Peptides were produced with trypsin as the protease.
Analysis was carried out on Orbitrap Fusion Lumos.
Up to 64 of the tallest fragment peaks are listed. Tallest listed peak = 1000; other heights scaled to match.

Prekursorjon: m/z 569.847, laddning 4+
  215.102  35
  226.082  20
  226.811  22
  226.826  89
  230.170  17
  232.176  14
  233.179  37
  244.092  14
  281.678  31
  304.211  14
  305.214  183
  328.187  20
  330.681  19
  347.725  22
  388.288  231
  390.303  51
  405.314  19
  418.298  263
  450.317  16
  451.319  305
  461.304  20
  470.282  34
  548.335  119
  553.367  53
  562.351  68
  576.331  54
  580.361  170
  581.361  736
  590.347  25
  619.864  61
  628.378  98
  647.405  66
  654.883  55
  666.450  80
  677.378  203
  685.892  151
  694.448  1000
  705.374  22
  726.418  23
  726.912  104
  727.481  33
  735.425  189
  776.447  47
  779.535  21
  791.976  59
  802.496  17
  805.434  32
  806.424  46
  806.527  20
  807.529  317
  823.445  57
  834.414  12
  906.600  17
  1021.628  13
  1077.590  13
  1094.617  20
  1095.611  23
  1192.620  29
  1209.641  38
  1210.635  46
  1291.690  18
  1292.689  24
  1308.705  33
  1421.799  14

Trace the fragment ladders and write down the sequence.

With m/z 569.847 and charge 4+, the precursor has a neutral mass of 2275.359 Da.

Beginning at water plus a proton (19.018), read the y ions from the C-terminus:
y1 451.319: +432.301 = K(+304.21)
y2 580.361: +129.042 = E
y4 823.445: +243.084 = a gap that may be D + Q, or E + N, or G + W (this step gives no order)
From: last y ion; to: whole peptide (MH+); difference: 1452.92 = residues left unassigned

Beginning at a proton (1.007), read the b ions from the N-terminus:
b1 418.298: +417.291 = L/I with the terminal +304.21
b2 581.361: +163.063 = Y
b3 694.448: +113.087 = L/I
b4 807.529: +113.081 = L/I
b5 906.600: +99.071 = V
b6 1021.628: +115.028 = D

Given the precursor mass, the b ion at 1021.628 and the y ion at 823.445 break bonds that are 432.30 apart: K(+304.21)

Result: (tmtpro)-LYLLVDK(tmtpro)<gap 243.084>EK(tmtpro), incomplete where a mass is shown. Leu and Ile weigh the same, so both are written L.

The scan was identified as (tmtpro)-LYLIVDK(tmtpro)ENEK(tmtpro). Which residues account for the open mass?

The gap of 243.084 is EN, calculated 243.086.
The peptide's calculated mass is 2275.361 Da.

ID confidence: 99%
Peak assignments:
  215.10 int. VD
  226.08 int. EN-H2O
  244.09 int. EN
  281.68 y2-H2O(2+)
  305.21 intact tag
  328.19 int. IVD
  390.30 a1
  418.30 b1
  451.32 y1
  548.34 int. DK(tmtpro)
  553.37 a2
  562.35 y2-H2O
  580.36 y2
  581.36 b2
  619.86 y5-NH3(2+)
  628.38 y5(2+)
  647.41 int. VDK(tmtpro)
  666.45 a3
  677.38 y3-NH3
  685.89 y6(2+)
  694.45 b3
  726.42 y7-H2O(2+)
  726.91 y7-NH3(2+)
  735.43 y7(2+)
  776.45 int. VDK(tmtpro)E
  779.54 a4
  805.43 y4-H2O
  806.42 y4-NH3
  807.53 b4
  823.45 y4
  906.60 b5
  1021.63 b6